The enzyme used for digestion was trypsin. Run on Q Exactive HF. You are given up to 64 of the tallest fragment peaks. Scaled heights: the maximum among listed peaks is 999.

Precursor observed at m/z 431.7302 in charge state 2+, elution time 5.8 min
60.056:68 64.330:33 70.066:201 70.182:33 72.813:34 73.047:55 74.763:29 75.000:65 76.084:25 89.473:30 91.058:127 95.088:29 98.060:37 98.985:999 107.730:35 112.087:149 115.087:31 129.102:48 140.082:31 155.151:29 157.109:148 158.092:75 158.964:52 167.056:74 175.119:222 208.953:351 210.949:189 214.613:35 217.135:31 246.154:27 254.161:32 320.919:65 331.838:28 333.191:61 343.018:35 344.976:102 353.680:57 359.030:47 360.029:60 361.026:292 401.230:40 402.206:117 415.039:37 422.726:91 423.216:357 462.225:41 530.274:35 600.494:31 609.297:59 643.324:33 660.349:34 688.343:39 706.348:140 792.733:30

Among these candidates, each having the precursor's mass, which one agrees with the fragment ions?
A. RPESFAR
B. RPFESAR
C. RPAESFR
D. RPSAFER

B; RPFESAR. Matched b and y ions per candidate: 7 for A, 11 for B, 6 for C and 6 for D.

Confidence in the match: 99%
Peaks accounted for:
y1 +R 175.12
y2 +A 246.15
y3 +S 333.19
y4 +E 462.23
y5 +F 609.30
y6 +P 706.35
y6++ 353.68
b2 +RP 254.16
b3 +F 401.23
b4 +E 530.27
b6 +SA 688.34
y1-H2O 157.11
y1-NH3 158.09
a6 660.35
parent-H2O++ 422.73
parent-NH3++ 423.22
immonium P 70.07
immonium R-NH3 112.09